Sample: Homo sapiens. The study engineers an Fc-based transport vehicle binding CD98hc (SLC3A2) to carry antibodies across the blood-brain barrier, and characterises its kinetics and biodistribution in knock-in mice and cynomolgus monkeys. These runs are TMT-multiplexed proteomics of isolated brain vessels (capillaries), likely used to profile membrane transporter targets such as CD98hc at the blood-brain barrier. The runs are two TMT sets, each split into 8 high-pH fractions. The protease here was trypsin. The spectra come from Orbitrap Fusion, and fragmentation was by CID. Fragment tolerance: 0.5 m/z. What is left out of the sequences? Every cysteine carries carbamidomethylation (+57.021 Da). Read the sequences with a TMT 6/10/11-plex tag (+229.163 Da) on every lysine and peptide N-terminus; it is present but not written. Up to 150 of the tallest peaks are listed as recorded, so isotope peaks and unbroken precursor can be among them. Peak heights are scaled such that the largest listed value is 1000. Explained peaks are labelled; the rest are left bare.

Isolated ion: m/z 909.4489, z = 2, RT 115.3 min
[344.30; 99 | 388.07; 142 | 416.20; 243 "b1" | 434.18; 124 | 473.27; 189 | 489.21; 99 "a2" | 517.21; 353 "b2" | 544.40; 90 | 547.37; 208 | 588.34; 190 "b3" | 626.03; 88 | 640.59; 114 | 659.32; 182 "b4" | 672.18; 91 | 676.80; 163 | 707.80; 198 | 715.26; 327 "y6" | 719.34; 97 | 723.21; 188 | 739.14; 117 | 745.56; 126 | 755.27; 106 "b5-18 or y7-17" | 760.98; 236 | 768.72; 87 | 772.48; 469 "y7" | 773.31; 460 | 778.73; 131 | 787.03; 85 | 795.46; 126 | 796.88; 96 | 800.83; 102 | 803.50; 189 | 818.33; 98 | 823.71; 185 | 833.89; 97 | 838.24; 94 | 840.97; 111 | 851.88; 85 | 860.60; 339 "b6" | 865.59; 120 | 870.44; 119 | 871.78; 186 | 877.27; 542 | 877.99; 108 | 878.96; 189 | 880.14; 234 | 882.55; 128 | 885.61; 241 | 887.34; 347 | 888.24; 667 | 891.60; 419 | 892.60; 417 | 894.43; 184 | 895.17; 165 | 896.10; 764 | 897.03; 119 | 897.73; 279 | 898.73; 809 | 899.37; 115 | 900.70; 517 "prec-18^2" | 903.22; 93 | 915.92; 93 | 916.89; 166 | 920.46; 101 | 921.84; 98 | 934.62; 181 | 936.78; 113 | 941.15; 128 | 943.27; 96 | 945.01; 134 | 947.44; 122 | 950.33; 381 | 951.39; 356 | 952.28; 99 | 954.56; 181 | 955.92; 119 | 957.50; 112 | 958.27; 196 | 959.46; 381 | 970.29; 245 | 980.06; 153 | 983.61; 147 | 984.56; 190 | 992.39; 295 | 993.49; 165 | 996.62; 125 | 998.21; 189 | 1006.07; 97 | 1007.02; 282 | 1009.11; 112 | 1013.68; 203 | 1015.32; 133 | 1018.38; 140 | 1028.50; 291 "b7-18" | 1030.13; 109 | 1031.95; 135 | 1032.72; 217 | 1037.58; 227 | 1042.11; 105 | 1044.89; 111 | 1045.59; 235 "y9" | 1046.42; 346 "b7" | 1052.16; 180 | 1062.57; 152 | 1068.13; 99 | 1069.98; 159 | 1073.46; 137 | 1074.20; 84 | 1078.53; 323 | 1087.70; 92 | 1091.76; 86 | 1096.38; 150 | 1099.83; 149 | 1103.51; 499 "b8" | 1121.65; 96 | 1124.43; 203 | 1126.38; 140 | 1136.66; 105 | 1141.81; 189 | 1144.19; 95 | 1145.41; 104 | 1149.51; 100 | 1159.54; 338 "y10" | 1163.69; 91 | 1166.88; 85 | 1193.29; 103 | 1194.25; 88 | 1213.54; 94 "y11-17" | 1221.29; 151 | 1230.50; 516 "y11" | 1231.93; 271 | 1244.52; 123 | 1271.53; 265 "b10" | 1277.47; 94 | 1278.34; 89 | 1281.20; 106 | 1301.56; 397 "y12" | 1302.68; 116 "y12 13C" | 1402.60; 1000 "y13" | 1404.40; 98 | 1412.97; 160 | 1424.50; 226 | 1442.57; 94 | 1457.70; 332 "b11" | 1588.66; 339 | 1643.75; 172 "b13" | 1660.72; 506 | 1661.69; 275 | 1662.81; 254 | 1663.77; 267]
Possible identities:
#1 WTAANSWGPAWGER | 99%
PTMs: only the fixed ones | Molecular formula: C81[13C]4H117N22[15N]O22 | Matched intensity: 24% | Bonds covered: 11 of 13 | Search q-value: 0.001 | Neutral mass: 1816.883 Da | Termini: one end was not made by the enzyme | Order not shown by the fragments: P9-A10, G12-E13